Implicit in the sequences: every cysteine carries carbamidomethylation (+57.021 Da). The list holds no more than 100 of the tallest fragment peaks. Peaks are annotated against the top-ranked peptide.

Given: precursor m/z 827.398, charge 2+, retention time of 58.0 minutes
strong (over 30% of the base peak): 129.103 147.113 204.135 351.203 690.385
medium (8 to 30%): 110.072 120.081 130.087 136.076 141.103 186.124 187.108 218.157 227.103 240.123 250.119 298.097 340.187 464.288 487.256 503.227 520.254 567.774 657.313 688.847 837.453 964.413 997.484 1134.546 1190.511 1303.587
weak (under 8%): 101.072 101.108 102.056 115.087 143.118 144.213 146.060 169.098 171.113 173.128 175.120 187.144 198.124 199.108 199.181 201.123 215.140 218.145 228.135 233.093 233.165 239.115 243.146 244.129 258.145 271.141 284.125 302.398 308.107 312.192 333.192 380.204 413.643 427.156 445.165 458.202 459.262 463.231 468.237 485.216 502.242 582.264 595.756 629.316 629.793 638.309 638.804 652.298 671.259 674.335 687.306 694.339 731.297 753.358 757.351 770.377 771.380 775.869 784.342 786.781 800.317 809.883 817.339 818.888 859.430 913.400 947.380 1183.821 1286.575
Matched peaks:
- 147.113: y1
- 204.135: y2
- 351.203: y3
- 464.288: y4
- 690.385: y6
- 837.453: y7
- 997.484: y8
- 1134.546: y9
- 567.774: y9(2+)
- 688.847: y10(2+)
- 770.377: y11(2+)
- 520.254: b3
- 657.313: b4
- 817.339: b5
- 964.413: b6
- 1190.511: b8
- 595.756: b8(2+)
- 1303.587: b9
- 652.298: b9(2+)
- 129.103: y1-H2O
- 130.087: y1-NH3
- 186.124: y2-H2O
- 187.108: y2-NH3
- 333.192: y3-H2O
- 502.242: b3-H2O
- 503.227: b3-NH3
- 800.317: b5-NH3
- 947.380: b6-NH3
- 1286.575: b9-NH3
- 250.119: a2
- 629.316: a4
- 818.888: precursor-NH3(2+)
- 199.108: internal PE-CO
- 227.103: internal PE
- 298.097: internal HC
- 308.107: internal CF
- 340.187: internal PEI
- 380.204: internal K[+114.0429]H
- 445.165: internal HCF
- 487.256: internal FPEI
- 687.306: internal K[+114.0429]HCF
- 101.108: imm. K
- 102.056: imm. E
- 110.072: imm. H
- 120.081: imm. F
- 136.076: imm. Y
Candidates:
1) NYK[+114.0429]HCFPEIFGK, probability 99%
Formula: C76H108N20O20S
Calculated monoisotopic mass: 1652.7769 Da
Matched intensity: 75%
Bonds covered: 10 of 11
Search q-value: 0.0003
Protein match: Melanoma-associated antigen 1 (MAGEA1, P43355)
Species: Homo sapiens
Observed mass: 1652.781 Da
Stretches of unproven order: P7-E8

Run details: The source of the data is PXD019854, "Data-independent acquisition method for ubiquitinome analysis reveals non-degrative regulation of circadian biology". The sample is from Homo sapiens. Experimental condition: strain: U2OS; material: cells; treatment: MG132 (proteasome inhibitor); dose: 10 µM; time: 4 h; medium: DMEM with 10% fetal bovine serum; extract: diGly (K-ε-GG) antibody enrichment; fraction: pool P2. Digestion of the proteins employed trypsin. Instrument and fragmentation method: Q Exactive, HCD.